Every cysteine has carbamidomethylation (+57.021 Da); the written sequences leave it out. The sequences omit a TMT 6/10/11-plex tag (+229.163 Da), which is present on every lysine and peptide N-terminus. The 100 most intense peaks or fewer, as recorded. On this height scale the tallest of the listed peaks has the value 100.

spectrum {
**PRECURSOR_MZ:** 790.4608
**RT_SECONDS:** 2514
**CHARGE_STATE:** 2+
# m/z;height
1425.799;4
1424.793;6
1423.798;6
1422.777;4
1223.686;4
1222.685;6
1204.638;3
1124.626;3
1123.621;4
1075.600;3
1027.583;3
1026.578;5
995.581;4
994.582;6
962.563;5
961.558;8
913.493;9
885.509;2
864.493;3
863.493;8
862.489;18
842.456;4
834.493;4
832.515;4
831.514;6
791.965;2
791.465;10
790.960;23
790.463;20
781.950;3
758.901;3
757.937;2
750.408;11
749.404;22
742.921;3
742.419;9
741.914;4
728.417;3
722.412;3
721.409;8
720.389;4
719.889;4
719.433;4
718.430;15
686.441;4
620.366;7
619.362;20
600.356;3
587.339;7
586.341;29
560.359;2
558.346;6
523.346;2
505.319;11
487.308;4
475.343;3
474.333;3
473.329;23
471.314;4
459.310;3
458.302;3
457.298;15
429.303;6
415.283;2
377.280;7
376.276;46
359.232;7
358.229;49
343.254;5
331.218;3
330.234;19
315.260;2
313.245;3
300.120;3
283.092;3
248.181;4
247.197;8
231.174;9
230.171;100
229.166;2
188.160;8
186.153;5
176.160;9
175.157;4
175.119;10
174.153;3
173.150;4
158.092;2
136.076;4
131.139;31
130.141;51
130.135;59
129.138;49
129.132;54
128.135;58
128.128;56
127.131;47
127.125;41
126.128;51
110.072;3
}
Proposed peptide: QVEYLVNEK [secure, 99%]
Modifications: only the fixed ones | Formula: C66[13C]8H120N14[15N]2O21 | Precursor mass error: +3.0 ppm | Share of listed intensity explained: 84% | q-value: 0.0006 | Neutral mass: 1578.907 Da | Stretches of unproven order: none
Marked peaks: y1+ at 376.276; y2+ at 505.319; y3+ at 619.362; y4+ at 718.430; y5+ at 831.514; y6+ at 994.582; y7+ at 1123.621; y8+ at 1222.685; b1+ at 358.229; b2+ at 457.298; b3+ at 586.341; b4+ at 749.404; b5+ at 862.489; b6+ at 961.558; b7+ at 1075.600; b8+ at 1204.638; y2-H2O+ at 487.308; a1+ at 330.234; a2+ at 429.303; a3+ at 558.346; a4+ at 721.409; a5+ at 834.493; precursor-NH3++ at 781.950; precursor++ at 790.463; Imm-Y at 136.076; whole tag at 230.171; reporter at 126.128; reporter at 127.125; reporter at 127.131; reporter at 128.128; reporter at 128.135; reporter at 129.132; reporter at 129.138; reporter at 130.135; reporter at 130.141; reporter at 131.139; whole tag iso1 at 231.174; b1+ iso1 at 359.232; y1+ iso1 at 377.280; b2+ iso1 at 458.302; b3+ iso1 at 587.339; y3+ iso1 at 620.366; y4+ iso1 at 719.433; a4+ iso1 at 722.412; b4+ iso1 at 750.408; precursor++ iso1 at 790.960; precursor++ iso2 at 791.465; precursor++ iso3 at 791.965; y5+ iso1 at 832.515; b5+ iso1 at 863.493; b5+ iso2 at 864.493; b6+ iso1 at 962.563; y6+ iso1 at 995.581; y7+ iso1 at 1124.626; y8+ iso1 at 1223.686

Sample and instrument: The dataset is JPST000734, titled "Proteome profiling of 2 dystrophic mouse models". The biological source of the sample is Mus musculus. Recorded for this sample: strain: C57BL/6 background; material: tibialis anterior muscle; health: mixed: healthy and Duchenne muscular dystrophy models; time: 16 weeks of age; multiplexed genotypes: wild type, mdx, mdx52 (3 mice each); fraction: IEF fraction 53. The digesting enzyme was trypsin. Tandem mass spectra were obtained on Q Exactive by means of HCD fragmentation.